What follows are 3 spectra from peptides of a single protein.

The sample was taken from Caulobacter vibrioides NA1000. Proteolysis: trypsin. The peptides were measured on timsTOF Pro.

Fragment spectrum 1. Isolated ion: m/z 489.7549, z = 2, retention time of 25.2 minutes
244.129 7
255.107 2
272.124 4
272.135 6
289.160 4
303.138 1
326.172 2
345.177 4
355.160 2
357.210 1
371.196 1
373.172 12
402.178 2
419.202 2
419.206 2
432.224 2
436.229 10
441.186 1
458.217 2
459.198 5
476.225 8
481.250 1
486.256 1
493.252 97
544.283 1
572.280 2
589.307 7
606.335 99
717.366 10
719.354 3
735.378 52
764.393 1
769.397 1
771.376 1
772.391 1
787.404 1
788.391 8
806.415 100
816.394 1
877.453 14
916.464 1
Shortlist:
1. TAAEIGFNR (99%)
Peak annotations: y2 (289.160), y3 (436.229), y4 (493.252), y5 (606.335), y6 (735.378), y7 (806.415), y8 (877.453), b3 (244.129), b4 (373.172), b5 (486.256), y2-NH3 (272.135), y3-NH3 (419.202), y4-NH3 (476.225), y5-NH3 (589.307), y6-H2O (717.366), b4-H2O (355.160), a4 (345.177), internal-AAE (272.124), internal-IGFN (432.224)

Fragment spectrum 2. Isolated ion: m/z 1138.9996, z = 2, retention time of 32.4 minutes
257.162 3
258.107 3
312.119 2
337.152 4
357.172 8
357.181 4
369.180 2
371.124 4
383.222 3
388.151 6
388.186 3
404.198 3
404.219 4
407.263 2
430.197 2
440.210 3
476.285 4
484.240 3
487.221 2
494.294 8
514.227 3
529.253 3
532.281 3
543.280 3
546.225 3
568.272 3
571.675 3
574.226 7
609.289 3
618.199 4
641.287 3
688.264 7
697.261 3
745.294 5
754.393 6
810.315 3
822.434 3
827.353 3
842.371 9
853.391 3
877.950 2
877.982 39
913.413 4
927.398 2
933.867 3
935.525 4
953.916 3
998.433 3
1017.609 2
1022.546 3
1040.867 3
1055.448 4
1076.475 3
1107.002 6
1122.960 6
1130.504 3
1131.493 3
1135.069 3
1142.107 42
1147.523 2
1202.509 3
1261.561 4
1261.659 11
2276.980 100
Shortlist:
1. NSADWNGVTANAYAGM[+15.9949]AYEQK (99%)
Peak annotations: y3 (404.219), y7 (842.371), y8 (913.413), y9 (1076.475), y10 (1147.523), y11 (1261.561), b4 (388.151), b5 (574.226), b6 (688.264), b7 (745.294), b11 (1130.504), y2-H2O (257.162), b4-NH3 (371.124), b9-H2O (927.398), b10-H2O (998.433), prec-CH4SO 2+ (1107.002)

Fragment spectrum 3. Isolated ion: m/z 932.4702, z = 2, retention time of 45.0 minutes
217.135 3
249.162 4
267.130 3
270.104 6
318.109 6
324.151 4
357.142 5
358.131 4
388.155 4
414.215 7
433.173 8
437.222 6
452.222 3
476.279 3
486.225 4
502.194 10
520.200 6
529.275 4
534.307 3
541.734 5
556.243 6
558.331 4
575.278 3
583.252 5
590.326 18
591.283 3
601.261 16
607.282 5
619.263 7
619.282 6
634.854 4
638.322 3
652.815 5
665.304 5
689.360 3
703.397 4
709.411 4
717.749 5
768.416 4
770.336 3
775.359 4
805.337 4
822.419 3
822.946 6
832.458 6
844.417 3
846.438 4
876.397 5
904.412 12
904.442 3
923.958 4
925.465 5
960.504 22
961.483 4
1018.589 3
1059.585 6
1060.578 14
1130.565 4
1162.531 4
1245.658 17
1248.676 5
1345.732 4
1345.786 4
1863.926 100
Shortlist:
1. YGPDSVWVQEINSLTR (99%)
Peak annotations: y4 (476.279), y5 (590.326), y6 (703.397), y7 (832.458), y8 (960.504), y9 (1059.585), y10 (1245.658), y14 2+ (822.419), b4 (433.173), b5 (520.200), b6 (619.263), b7 (805.337), b8 (904.412), b5-H2O (502.194), b6-H2O (601.261), prec-NH3 2+ (923.958), internal-GPD (270.104)

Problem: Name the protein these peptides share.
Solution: Autotransporter protein (CCNA_00290, A0A0H3C5K7).

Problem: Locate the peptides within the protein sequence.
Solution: TAAEIGFNR (722-730), YGPDSVWVQEINSLTR (802-817), NSADWNGVTANAYAGMAYEQK (923-943).

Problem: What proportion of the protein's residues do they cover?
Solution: 46 of its 1085 residues (4%).